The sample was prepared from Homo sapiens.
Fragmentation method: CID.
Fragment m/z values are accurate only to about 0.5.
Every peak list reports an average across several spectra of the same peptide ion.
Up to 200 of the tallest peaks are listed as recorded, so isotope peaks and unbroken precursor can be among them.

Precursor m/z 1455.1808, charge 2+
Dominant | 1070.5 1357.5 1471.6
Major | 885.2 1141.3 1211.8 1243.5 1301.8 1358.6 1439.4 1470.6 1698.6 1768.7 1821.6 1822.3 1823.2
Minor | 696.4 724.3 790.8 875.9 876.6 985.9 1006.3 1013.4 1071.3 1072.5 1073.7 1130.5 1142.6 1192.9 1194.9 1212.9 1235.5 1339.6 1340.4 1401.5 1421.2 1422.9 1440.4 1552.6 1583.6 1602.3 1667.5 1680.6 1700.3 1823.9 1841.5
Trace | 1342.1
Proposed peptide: Q(-17.03)VVIDGETC(+57.02)LLDILDTAGQEEYSAMR, probability 90%
PTMs: cyclisation to pyroglutamate on Q1 and carbamidomethylation on C9
Calculated mass: 2908.3470 Da
Matched intensity: 52%
Bond coverage: 10 of 25
Order not shown by the fragments: Q1-E7, T8-L11, E20-R26
Explained peaks:
a7: 696.4
b7: 724.3
y7: 885.2
y8: 1013.4
y9: 1070.5
y9 13C: 1071.3
y10: 1141.3
y12: 1357.5
y12 13C: 1358.6
b13: 1439.4
b13 13C: 1440.4
y13: 1470.6
b14: 1552.6
y14: 1583.6
b15: 1667.5
y15-H2O: 1680.6
y15: 1698.6
b16: 1768.7